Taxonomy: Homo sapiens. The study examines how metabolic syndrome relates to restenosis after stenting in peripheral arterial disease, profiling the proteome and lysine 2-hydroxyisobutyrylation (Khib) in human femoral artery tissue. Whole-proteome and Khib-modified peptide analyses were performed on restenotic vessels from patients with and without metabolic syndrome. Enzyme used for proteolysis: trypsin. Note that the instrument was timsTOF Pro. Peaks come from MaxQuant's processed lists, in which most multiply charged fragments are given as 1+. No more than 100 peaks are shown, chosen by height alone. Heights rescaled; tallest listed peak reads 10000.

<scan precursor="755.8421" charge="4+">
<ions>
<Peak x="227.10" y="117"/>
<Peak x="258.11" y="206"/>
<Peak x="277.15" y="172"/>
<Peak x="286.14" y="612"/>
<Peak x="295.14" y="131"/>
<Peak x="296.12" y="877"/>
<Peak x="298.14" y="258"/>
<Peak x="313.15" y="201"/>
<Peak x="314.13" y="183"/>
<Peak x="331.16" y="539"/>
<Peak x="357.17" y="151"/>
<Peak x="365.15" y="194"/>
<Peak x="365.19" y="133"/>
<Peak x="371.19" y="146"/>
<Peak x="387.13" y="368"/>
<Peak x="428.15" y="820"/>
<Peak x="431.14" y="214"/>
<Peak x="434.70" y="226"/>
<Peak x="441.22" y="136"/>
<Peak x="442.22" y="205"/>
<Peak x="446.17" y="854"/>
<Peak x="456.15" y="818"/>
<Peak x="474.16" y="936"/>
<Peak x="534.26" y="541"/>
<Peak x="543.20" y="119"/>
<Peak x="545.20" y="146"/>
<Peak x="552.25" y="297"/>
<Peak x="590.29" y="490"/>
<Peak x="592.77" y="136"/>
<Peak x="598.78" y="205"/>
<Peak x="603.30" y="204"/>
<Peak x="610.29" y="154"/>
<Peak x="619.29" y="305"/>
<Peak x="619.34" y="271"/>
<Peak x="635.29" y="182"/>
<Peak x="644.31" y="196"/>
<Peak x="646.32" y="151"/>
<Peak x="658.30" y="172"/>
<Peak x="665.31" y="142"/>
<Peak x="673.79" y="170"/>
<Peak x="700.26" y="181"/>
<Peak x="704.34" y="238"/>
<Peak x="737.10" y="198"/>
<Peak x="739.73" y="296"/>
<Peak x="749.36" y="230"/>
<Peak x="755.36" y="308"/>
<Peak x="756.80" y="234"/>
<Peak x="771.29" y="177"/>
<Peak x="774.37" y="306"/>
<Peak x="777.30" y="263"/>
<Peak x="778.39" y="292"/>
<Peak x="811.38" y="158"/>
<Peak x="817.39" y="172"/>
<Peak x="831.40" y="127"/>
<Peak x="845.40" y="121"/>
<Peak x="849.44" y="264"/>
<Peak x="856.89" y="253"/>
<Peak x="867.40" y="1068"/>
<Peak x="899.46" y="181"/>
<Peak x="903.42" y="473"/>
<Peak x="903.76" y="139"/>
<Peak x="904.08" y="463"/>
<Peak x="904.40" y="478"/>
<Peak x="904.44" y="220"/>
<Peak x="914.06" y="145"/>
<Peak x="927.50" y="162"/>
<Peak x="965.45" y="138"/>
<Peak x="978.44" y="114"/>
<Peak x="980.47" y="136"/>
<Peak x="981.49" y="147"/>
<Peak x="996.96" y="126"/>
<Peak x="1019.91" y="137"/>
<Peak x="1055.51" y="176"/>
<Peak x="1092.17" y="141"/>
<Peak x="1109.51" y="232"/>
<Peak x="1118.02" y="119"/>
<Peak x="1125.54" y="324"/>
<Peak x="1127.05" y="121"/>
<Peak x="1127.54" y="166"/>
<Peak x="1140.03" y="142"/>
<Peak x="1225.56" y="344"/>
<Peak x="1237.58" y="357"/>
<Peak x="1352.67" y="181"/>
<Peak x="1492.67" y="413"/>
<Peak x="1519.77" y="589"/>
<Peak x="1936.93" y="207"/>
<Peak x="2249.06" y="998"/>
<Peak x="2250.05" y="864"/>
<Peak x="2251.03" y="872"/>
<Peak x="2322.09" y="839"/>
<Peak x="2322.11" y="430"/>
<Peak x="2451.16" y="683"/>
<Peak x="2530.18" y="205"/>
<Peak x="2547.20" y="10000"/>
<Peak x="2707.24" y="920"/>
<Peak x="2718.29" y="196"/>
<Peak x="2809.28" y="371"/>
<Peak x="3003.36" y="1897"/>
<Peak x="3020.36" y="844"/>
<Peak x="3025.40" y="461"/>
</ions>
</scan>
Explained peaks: y3 (441.22); y5 (665.31); y6 (778.39); y7 (849.44); y12 (1519.77); y14 2+ (904.44); y14 3+ (603.30); y15 (1936.93); y15 3+ (646.32); y18 2+ (1125.54); y19 3+ (774.37); y20 2+ (1225.56); y20 3+ (817.39); y21 (2547.20); y22 (2707.24); b3 (314.13); b4 (474.16); b6 (700.26); b7 (771.29); y21-NH3 (2530.18); b3-H2O (296.12); b4-H2O (456.15); b16-H2O 2+ (904.40); a3 (286.14); parent (3020.36); internal-PE (227.10); internal-PEA (298.14); internal-C[+57.0215]PE (387.13)
Leading candidate: [+26.0157]-EGTC[+57.0215]PEAPTDEC[+57.0215]KPVKWC[+57.0215]ALSHHER
Confidence in the match: strong
Modifications: an acetaldehyde adduct on the N-terminus, carbamidomethylation on C4, carbamidomethylation on C12 and carbamidomethylation on C18
Monoisotopic mass: 3019.3375 Da
From protein: Serotransferrin (TF, P02787)
Residues: 347-371
Order not shown by the fragments: E1-T3, P8-D10, C12-K13, P14-C18, S21-H22, H23-R25